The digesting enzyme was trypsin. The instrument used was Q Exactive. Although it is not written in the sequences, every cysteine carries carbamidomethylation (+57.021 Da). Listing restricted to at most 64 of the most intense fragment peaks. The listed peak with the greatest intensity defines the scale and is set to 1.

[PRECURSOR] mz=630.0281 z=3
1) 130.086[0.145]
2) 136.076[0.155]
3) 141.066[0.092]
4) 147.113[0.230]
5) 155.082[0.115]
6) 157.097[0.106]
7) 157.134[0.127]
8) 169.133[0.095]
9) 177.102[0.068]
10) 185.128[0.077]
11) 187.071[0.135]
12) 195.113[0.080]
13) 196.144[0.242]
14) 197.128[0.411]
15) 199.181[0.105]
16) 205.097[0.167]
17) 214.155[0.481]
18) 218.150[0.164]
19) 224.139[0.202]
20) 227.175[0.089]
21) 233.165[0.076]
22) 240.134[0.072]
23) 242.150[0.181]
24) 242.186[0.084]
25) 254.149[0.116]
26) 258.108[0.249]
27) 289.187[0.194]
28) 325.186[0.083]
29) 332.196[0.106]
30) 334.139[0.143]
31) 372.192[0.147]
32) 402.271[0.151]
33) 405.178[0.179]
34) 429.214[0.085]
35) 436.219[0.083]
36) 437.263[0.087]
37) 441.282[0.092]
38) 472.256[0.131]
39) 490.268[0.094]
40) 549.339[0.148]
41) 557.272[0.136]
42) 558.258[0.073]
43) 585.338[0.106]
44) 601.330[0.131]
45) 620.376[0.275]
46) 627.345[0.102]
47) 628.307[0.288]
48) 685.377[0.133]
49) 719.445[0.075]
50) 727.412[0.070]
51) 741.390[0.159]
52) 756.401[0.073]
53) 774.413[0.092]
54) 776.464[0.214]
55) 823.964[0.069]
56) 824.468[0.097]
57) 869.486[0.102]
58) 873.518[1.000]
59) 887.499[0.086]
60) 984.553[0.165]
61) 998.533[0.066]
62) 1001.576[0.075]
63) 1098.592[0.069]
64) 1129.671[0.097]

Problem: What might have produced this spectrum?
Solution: QLFGEAIKQPGVAFIAAK (99%)

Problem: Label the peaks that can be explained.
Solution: 130.09 y1-NH3 | 147.11 y1 | 155.08 int PG | 157.10 int GV | 157.13 int AI-CO | 177.10 int FG-CO | 185.13 int AI | 187.07 int GE | 205.10 int FG | 214.16 a2 | 218.15 y2 | 224.14 b2-H2O | 242.15 b2 | 242.19 int IK | 254.15 int PGV | 258.11 int GEA | 289.19 y3 | 325.19 int PGVA | 332.20 int AFI | 334.14 int FGE | 372.19 b3-NH3 | 402.27 y4 | 405.18 int FGEA | 429.21 b4-NH3 | 437.26 y9^2 | 441.28 int AIKQ | 472.26 int PGVAF | 549.34 y5 | 557.27 b5-H2O | 558.26 b5-NH3 | 585.34 int PGVAFI | 620.38 y6 | 628.31 b6-H2O | 719.45 y7 | 741.39 b7-H2O | 776.46 y8 | 823.96 y16^2 | 824.47 y16^2 isotope | 869.49 b8-H2O | 873.52 y9 | 887.50 b8 | 984.55 y10-NH3 | 998.53 b9-NH3 | 1001.58 y10 | 1129.67 y11

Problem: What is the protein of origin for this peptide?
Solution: Cathepsin D (ctsd, A0A8C4I4Q0), residues 166 to 183.

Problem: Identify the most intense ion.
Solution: m/z 873.518 is labelled y9, which refers to the last 9 residues (PGVAFIAAK), charge 1+.

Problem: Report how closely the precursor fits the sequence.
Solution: The error is +0.3 ppm, given a calculated m/z of 630.0279.